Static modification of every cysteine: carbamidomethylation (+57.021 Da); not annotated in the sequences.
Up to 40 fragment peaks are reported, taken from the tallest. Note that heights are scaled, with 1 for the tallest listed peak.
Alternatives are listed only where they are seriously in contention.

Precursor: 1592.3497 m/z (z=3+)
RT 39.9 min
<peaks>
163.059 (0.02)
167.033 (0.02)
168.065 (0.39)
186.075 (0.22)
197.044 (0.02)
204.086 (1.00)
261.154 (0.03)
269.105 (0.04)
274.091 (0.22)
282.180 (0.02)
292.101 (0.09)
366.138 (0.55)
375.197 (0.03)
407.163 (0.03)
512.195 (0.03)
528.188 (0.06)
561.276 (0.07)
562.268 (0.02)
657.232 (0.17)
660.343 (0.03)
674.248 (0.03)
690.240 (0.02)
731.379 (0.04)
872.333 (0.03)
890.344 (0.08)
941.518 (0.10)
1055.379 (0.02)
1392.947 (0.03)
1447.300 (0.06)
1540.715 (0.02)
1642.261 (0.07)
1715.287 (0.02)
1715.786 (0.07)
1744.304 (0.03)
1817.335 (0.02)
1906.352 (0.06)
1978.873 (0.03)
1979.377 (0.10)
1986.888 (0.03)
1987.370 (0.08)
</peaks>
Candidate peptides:
1. MHYDQSQPPYYN[Glycan:HexNAc3Hex4Fuc1NeuAc1]VTAMNVPIAVWNGGK (confidence 0.90)
Molecular formula: C204H308N40O87S2
Calculated monoisotopic mass: 4774.0348 Da
Precursor mass error: -1.6 ppm
Share of listed intensity explained: 85%
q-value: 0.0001
Neutral mass: 4774.027 Da
Order taken from the database: M1-H2, Y3-Q7, P8-V18, P19-I20, G25-K27
Fragment ions:
168.065 HexNAc-2H2O oxonium
186.075 HexNAc-H2O oxonium
204.086 HexNAc oxonium
261.154 y3
269.105 b2
274.091 NeuAc-H2O oxonium
282.180 int. PIA
292.101 NeuAc oxonium
366.138 HexHexNAc oxonium
375.197 y4
512.195 HexHexNAcFuc oxonium
528.188 Hex2HexNAc oxonium
561.276 y5
657.232 HexHexNAcNeuAc oxonium
660.343 y6
731.379 y7
872.333 b7-H2O
890.344 b7
941.518 y9
1540.715 Y0^2+
1642.261 Y1^2+
1715.287 Y1+Fuc^2+
1715.786 Y1+Fuc^2+ iso1
1986.888 Y5^2+

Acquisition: The proteins were cleaved with trypsin. Fragmented by HCD.